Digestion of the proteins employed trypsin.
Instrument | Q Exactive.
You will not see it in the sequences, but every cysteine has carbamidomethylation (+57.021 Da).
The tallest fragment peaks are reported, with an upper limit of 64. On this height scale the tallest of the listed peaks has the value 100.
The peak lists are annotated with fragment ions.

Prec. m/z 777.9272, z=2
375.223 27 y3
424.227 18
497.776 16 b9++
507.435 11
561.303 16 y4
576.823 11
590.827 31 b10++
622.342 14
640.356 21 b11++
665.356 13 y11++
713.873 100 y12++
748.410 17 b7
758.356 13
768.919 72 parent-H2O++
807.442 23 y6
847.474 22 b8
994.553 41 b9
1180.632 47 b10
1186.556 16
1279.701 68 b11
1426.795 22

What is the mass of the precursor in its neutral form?
Take the m/z, subtract 1.00728, multiply what remains by 2, and you get 1553.840 Da.

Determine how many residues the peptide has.
Number of residues: 13.

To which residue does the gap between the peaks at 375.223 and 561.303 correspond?
The match is tryptophan (W): gap 186.080, residue mass 186.079.

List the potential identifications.
KPTANHVVFWVEK, firm, 99%

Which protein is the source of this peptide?
DUF2996 family protein (AXX17_At2g03080, A0A178VV90), residues 173 to 185 (other genes whose proteins hold it: 2).